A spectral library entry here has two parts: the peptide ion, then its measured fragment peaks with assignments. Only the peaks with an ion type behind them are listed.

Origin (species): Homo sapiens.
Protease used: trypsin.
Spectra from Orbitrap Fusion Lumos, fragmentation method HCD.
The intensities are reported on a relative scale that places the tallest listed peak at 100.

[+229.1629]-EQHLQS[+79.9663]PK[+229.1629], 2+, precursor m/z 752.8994
110.071 (6%) = imm. H
223.155 (7%) = internal-HL-CO
230.170 (94%) = whole tag
251.150 (7%) = internal-HL
331.218 (14%) = a1+
359.212 (48%) = b1+
376.275 (21%) = y1+
459.276 (19%) = a2+
473.327 (100%) = y2+
487.270 (58%) = b2+
542.349 (17%) = y3-H3PO4+
596.333 (40%) = a3+
624.328 (70%) = b3+
670.408 (15%) = y4-H3PO4+
703.911 (22%) = prec-H3PO4++
709.417 (12%) = a4+
737.413 (34%) = b4+
783.489 (10%) = y5-H3PO4+
865.469 (19%) = b5+
920.545 (9%) = y6-H3PO4+
934.493 (25%) = b6-H3PO4+
Confidence: near certain, 99%

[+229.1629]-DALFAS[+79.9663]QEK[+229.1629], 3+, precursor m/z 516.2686
120.080 (60%) = imm. F
230.170 (97%) = whole tag
345.196 (23%) = b1+
376.275 (84%) = y1+
416.234 (100%) = b2+
505.318 (58%) = y2+
529.318 (100%) = b3+
616.347 (21%) = y3-NH3+
676.384 (67%) = b4+
Confidence: near certain, 99%